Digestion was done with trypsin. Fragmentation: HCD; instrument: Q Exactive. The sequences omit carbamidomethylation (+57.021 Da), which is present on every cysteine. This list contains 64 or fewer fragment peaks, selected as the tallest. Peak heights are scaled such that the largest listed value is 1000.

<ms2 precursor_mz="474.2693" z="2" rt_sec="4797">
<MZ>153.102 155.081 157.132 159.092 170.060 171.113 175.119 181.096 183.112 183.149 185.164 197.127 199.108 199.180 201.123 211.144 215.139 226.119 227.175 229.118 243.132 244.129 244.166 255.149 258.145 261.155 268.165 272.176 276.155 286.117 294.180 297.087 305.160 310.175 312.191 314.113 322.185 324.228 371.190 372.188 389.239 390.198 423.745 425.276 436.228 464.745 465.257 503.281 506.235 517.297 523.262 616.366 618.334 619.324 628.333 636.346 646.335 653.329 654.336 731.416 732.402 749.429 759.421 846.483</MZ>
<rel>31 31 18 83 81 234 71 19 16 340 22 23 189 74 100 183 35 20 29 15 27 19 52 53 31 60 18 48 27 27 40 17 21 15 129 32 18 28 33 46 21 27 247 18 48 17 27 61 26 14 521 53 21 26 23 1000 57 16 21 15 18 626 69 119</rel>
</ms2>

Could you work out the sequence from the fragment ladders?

Precursor m/z 474.2693, charge 2+, neutral mass 946.524 Da.

y ions: C-terminus first, starting mass water plus a proton (19.018):
y1 175.119: +156.101 = R
y2 322.185: +147.066 = F
y3 436.228: +114.043 = N
y4 523.262: +87.034 = S
y5 636.346: +113.084 = L/I
y6 749.429: +113.083 = L/I
y7 846.483: +97.054 = P
Between the last y ion and the whole peptide (MH+): 101.05 = T

b ladder (N-terminus first), start = proton (1.007):
b2 199.108: +198.101 = a mass that would fit P + T
b3 312.191: +113.083 = L/I
b4 425.276: +113.085 = L/I

With a calculated mass of 946.524 Da, TPIISNFR is the matched peptide. Note that the steps do not separate L from I.

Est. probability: 0.99
Peak identities: 175.119: y1, 322.185: y2, 436.228: y3, 523.262: y4, 636.346: y5, 749.429: y6, 846.483: y7, 423.745: y7^2, 199.108: b2, 312.191: b3, 425.276: b4, 305.160: y2-NH3, 506.235: y4-NH3, 618.334: y5-H2O, 619.324: y5-NH3, 731.416: y6-H2O, 732.402: y6-NH3, 181.096: b2-H2O, 294.180: b3-H2O, 171.113: a2, 183.112: int. IS-H2O, 183.149: int. PI-CO, 199.180: int. II-CO, 201.123: int. IS, 211.144: int. PI, 227.175: int. II, 324.228: int. PII